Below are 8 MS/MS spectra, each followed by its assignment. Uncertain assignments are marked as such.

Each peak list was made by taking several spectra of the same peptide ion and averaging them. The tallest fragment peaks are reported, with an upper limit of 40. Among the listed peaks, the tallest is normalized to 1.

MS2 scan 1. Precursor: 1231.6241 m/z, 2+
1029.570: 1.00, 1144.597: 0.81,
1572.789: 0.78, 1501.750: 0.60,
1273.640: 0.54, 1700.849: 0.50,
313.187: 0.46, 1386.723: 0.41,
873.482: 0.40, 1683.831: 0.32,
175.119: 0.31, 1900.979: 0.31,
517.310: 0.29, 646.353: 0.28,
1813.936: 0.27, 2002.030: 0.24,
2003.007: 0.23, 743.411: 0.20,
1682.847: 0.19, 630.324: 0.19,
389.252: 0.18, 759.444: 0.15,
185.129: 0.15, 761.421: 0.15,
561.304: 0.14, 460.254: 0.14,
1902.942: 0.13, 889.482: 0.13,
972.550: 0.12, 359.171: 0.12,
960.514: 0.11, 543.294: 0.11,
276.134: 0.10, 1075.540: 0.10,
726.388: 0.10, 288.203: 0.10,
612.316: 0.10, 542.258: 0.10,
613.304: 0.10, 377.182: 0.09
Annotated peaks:
* 175.119 = y1+
* 185.129 = b2+
* 276.134 = internal QF
* 288.203 = y2+
* 313.187 = b3+
* 359.171 = internal QFT-H2O
* 377.182 = internal QFT
* 389.252 = y3+
* 460.254 = b4+
* 517.310 = y4+
* 543.294 = b5-H2O+
* 561.304 = b5+
* 630.324 = b6-H2O+
* 646.353 = y5+
* 743.411 = b7-H2O+
* 759.444 = y6+
* 761.421 = b7+
* 873.482 = y7+
* 972.550 = y8+
* 1029.570 = y9+
* 1075.540 = y19++
* 1144.597 = y10+
* 1273.640 = y11+
* 1386.723 = y12+
* 1501.750 = y13+
* 1572.789 = y14+
* 1683.831 = y15-H2O+
* 2003.007 = y18+
Proposed peptides:
- LAQFTSLQ[+0.9840]ADLEN[+0.9840]GVNLEQTIR	0.99
PTMs: deamidation on Q8 and deamidation on N13; Elemental formula: C106H172N28O39; Calculated mass: 2461.2336 Da; Backbone bonds with an ion: 19 of 21; Order not shown by the fragments: L1-A2, S6-L7

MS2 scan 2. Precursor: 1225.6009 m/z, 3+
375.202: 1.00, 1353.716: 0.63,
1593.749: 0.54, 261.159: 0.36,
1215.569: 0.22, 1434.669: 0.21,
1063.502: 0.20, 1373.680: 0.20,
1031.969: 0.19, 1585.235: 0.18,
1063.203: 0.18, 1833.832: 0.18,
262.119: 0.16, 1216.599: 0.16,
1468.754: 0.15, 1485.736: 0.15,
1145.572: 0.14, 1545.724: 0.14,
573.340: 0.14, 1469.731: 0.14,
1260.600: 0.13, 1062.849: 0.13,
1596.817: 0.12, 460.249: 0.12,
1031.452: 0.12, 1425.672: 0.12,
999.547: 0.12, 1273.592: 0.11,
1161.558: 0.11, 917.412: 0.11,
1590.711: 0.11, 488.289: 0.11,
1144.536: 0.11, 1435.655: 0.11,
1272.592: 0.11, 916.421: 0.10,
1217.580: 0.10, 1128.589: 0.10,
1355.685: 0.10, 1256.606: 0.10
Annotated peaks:
* 261.159 = b2+
* 262.119 = internal FN
* 375.202 = b3+
* 460.249 = y4+
* 488.289 = b4+
* 573.340 = y5+
* 999.547 = y9+
* 1031.452 = b17-NH3++
* 1031.969 = b17-NH3++ isotope
* 1128.589 = y10+
* 1161.558 = b19++
* 1353.716 = y12+
* 1468.754 = y13+
* 1545.724 = y26++
* 1585.235 = y27-H2O++
* 1596.817 = y14+
Proposed peptides:
- LFNLPFNMN[+0.9840]TFHQMWGVKDPQEAQNIINAQK	0.45
- LFNLPFN[+0.9840]MNTFHQMWGVKDPQEAQNIINAQK	0.45

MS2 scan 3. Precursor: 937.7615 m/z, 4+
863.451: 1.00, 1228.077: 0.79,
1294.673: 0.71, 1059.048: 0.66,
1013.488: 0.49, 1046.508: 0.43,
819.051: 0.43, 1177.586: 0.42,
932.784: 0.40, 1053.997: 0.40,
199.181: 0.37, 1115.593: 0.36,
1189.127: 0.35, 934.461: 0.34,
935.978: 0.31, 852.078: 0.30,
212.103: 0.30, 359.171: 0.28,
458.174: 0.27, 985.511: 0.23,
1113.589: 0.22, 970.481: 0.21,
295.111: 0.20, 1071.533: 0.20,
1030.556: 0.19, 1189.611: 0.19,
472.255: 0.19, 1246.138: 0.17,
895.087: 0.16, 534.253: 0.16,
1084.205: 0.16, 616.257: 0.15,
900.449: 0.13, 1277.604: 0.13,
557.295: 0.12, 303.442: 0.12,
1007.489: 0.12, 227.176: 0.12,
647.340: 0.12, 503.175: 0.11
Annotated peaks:
* 985.511 = y19-H2O++
* 1030.556 = y10+
* 1059.048 = b19-NH3++
* 1115.593 = b20-NH3++
* 1294.673 = b24-NH3++
Proposed peptides:
- KITLQN[+0.9840]GKLNVPENPIIPYIEGDGIGVDVTPAMLK	0.45
- KITLQNGKLNVPEN[+0.9840]PIIPYIEGDGIGVDVTPAMLK	0.10
- KITLQNGKLN[+0.9840]VPENPIIPYIEGDGIGVDVTPAMLK	0.05

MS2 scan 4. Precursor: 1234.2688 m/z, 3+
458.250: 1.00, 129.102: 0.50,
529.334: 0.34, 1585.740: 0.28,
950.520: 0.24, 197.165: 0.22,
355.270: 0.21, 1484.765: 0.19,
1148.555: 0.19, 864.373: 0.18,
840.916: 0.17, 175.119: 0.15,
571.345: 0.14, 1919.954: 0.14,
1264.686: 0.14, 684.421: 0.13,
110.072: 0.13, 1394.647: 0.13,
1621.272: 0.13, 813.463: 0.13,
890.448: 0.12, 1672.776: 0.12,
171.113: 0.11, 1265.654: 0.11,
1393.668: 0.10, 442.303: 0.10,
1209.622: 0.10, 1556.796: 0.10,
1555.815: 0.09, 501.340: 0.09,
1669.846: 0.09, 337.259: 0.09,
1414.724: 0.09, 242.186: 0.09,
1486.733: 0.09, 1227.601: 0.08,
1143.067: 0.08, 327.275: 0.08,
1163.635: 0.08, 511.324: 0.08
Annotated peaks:
* 110.072 = H immonium
* 171.113 = internal GL
* 175.119 = y1+
* 242.186 = b2+
* 327.275 = a3+
* 337.259 = b3-H2O+
* 355.270 = b3+
* 442.303 = b4+
* 458.250 = y3+
* 501.340 = a5+
* 511.324 = b5-H2O+
* 529.334 = b5+
* 684.421 = y5+
* 813.463 = y6+
* 840.916 = b15++
* 890.448 = b16++
* 950.520 = y7+
* 1265.654 = y10+
* 1394.647 = y24++
* 1414.724 = b13+
* 1556.796 = y13+
Proposed peptides:
- KIISSPTWSGLEDEHVSYN[+0.9840]AGYTN[+0.9840]VHELIPWR	0.99
PTMs: deamidation on N19 and deamidation on N24; Elemental formula: C168H246N42O53; Calculated mass: 3699.7845 Da; Backbone bonds with an ion: 15 of 31; Order not shown by the fragments: K1-I2, P6-W8, S9-D13, E14-H15, S17-N19, A20-Y22, T23-V25, P30-W31

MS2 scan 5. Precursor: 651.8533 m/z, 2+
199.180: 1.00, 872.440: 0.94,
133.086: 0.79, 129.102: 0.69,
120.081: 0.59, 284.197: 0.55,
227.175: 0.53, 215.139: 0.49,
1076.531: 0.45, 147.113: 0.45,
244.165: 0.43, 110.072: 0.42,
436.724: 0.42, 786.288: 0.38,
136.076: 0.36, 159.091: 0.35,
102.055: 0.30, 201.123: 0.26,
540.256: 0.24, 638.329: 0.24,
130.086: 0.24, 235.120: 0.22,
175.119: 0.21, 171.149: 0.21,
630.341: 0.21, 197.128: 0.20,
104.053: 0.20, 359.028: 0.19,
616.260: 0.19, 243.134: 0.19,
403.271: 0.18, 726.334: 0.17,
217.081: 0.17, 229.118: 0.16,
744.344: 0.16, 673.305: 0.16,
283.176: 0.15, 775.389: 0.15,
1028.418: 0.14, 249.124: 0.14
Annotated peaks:
* 110.072 = H immonium
* 120.081 = F immonium
* 129.102 = y1-H2O+
* 130.086 = y1-NH3+
* 136.076 = Y immonium
* 147.113 = y1+
* 159.091 = W immonium
* 199.180 = a2+
* 227.175 = b2+
* 235.120 = internal PH
* 284.197 = b3+
* 436.724 = y7++
* 540.256 = internal PHYAA
* 638.329 = y5+
* 726.334 = internal PHYAAW
* 775.389 = y6+
* 872.440 = y7+
* 1076.531 = y9+
Proposed peptides:
- LLGFPHYAAWK	0.99
PTMs: none; Elemental formula: C66H91N15O13; Calculated mass: 1301.6921 Da; Backbone bonds with an ion: 6 of 10; Order not shown by the fragments: Y7-W10

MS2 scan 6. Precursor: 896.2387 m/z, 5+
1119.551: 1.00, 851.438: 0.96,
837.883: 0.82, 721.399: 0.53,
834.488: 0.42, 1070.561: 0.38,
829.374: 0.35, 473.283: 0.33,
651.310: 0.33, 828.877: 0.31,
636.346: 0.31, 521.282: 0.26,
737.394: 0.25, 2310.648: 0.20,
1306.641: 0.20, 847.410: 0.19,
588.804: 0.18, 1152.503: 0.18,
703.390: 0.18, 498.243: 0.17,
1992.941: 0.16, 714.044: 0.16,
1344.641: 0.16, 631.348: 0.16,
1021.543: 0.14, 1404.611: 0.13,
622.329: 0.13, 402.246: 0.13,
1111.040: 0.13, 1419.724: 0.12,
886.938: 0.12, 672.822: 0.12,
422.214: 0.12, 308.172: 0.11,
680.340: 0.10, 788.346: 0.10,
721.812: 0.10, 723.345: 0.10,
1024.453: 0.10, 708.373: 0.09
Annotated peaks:
* 308.172 = b3+
* 422.214 = b4+
* 521.282 = b5+
* 588.804 = b12-H2O++
* 622.329 = b6+
* 703.390 = b7-H2O+
* 714.044 = b20+++
* 721.399 = b7+
* 834.488 = b8+
* 1070.561 = b20++
Proposed peptides:
- LGHNVTVISESGINTYAQVRELSHFANGFLIGS[+79.9663]ALMAHDDL	0.45
- LGHNVTVISESGINTY[+79.9663]AQVRELSHFANGFLIGSALMAHDDL	0.05

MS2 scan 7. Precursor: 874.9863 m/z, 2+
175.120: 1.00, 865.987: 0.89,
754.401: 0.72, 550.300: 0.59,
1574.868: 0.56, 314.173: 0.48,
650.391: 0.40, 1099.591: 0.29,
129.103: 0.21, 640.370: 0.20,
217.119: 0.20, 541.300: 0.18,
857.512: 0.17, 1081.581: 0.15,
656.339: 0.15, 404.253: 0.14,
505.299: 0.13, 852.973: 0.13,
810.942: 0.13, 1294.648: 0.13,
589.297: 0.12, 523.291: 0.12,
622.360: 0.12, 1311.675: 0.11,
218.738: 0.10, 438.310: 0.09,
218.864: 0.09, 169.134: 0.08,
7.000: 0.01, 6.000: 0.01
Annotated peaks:
* 175.120 = y1+
* 438.310 = b4+
* 541.300 = y10-H2O++
* 550.300 = y10++
* 589.297 = y5+
* 650.391 = b6+
* 656.339 = y12++
* 754.401 = y14++
* 810.942 = y15++
* 865.987 = precursor-H2O++
* 1081.581 = y10-H2O+
* 1099.591 = y10+
* 1294.648 = y12-NH3+
* 1311.675 = y12+
* 1574.868 = b15+
Proposed peptides:
- KLPVPDSPGLRPTTDR	0.90
PTMs: none; Elemental formula: C76H129N23O24; Calculated mass: 1747.9581 Da; Backbone bonds with an ion: 6 of 15; Order not shown by the fragments: P3-V4, P5-D6, S7-R11, P12-D15

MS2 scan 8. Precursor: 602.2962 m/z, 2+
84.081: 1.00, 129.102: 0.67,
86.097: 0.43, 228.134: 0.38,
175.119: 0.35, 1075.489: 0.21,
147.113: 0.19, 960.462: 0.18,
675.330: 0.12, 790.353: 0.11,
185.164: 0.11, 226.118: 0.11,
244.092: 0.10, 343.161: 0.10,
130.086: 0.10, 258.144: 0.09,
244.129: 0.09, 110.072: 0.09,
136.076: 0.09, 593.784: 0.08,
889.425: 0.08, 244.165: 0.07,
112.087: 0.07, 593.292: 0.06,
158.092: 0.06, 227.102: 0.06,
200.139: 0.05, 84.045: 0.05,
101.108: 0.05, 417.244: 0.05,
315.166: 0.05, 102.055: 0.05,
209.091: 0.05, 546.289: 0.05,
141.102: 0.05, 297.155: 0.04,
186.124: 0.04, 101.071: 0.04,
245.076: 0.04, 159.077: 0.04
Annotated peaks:
* 84.045 = E-H2O immonium
* 84.081 = K-NH3 immonium
* 86.097 = L/I immonium
* 101.108 = a1+
* 102.055 = E immonium
* 112.087 = R-NH3 immonium
* 158.092 = y1-NH3+
* 175.119 = y1+
* 226.118 = b2-H2O+
* 227.102 = b2-NH3+
* 244.129 = b2+
* 297.155 = b3-H2O+
* 315.166 = b3+
* 417.244 = y3+
* 546.289 = y4+
* 593.292 = precursor-H2O++
* 593.784 = precursor-NH3++
* 675.330 = y5+
* 790.353 = y6+
* 889.425 = y7+
* 960.462 = y8+
* 1075.489 = y9+
Proposed peptides:
- KN[+0.9840]AVDEEIER	0.99
PTMs: deamidation on N2; Elemental formula: C49H82N14O21; Calculated mass: 1202.5779 Da; Backbone bonds with an ion: 8 of 9; Order not shown by the fragments: I8-E9

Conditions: Organism: Escherichia coli. Precursor fragmentation: HCD.